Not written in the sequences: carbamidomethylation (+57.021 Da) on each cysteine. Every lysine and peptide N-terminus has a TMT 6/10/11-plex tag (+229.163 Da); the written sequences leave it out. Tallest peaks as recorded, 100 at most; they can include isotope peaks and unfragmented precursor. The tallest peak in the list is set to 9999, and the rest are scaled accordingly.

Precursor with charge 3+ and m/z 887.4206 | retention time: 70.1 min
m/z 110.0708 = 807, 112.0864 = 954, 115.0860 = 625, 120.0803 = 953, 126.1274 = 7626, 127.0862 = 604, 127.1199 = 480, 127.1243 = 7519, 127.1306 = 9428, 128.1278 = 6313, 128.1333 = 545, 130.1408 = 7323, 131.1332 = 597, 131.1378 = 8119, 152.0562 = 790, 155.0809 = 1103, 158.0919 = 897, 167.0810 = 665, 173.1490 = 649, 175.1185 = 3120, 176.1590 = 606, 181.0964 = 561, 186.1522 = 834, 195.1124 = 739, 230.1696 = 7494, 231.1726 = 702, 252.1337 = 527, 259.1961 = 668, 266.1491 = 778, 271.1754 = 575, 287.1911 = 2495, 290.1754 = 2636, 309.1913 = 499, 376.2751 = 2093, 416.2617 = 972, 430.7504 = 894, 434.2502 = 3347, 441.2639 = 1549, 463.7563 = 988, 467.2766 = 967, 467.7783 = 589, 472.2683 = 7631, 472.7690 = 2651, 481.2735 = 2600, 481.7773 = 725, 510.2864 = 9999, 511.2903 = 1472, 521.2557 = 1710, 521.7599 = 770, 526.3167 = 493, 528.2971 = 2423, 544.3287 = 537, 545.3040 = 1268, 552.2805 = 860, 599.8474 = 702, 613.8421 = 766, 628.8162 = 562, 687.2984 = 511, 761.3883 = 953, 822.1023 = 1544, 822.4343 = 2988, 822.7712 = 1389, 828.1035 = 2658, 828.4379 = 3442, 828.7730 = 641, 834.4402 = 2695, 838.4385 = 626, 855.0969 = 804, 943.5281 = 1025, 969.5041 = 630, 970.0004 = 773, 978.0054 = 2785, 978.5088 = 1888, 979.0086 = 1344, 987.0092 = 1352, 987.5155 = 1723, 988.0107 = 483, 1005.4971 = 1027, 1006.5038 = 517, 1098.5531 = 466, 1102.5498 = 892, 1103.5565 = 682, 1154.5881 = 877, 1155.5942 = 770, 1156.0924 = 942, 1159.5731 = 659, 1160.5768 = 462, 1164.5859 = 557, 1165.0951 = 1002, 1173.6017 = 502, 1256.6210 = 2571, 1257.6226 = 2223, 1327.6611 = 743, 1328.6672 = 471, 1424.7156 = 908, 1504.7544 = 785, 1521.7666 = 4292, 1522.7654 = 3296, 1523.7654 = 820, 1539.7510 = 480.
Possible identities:
1) GPGS[+79.9663]PPRT[+79.9663]PPAPGPPSFEEQLR	0.99
Monoisotopic mass: 2659.2400 Da
Precursor error: -0.0 ppm
Matched intensity: 63%
Taxon: Homo sapiens
Order not fixed by the main ion series: P2-G3, S4-T8, P15-E18, Q20-L21
Assigned peaks: b4-H3PO4 at 510.2864; reporter ion at 127.1306; reporter ion at 131.1378; reporter ion at 126.1274; reporter ion at 127.1243; whole tag at 230.1696; reporter ion at 130.1408; reporter ion at 128.1278; y14 at 1521.7666; y14 13C at 1522.7654; y1 at 175.1185; y18-H3PO4++ at 978.0054; y11 at 1256.6210; b1 at 287.1911; y11 13C at 1257.6226; y18-H3PO4++ 13C at 978.5088; b8-H3PO4++ at 521.2557; b3 at 441.2639; b4-H3PO4 13C at 511.2903; y18-H3PO4++ 13C2 at 979.0086; y4 at 545.3040; y8 at 1005.4971; y3 at 416.2617; R-NH3 immonium at 112.0864; F immonium at 120.0803; y14++ at 761.3883; y13 at 1424.7156; y1-NH3 at 158.0919; b7-H3PO4++ at 430.7504; y9 at 1102.5498; y14 13C2 at 1523.7654; internal PPA at 266.1491; b8-H3PO4++ 13C at 521.7599; y12 at 1327.6611; whole tag 13C at 231.1726; y9 13C at 1103.5565; a1 at 259.1961; y10 at 1159.5731; reporter ion at 131.1332; y2-NH3 at 271.1754; y11++ at 628.8162; reporter ion at 128.1333; internal PGP at 252.1337; y8 13C at 1006.5038; b5-H2O at 687.2984; reporter ion at 127.1199; y12 13C at 1328.6672; y10 13C at 1160.5768

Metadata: The biological material was derived from Homo sapiens. Proteins were digested with trypsin. The instrument used was Q Exactive.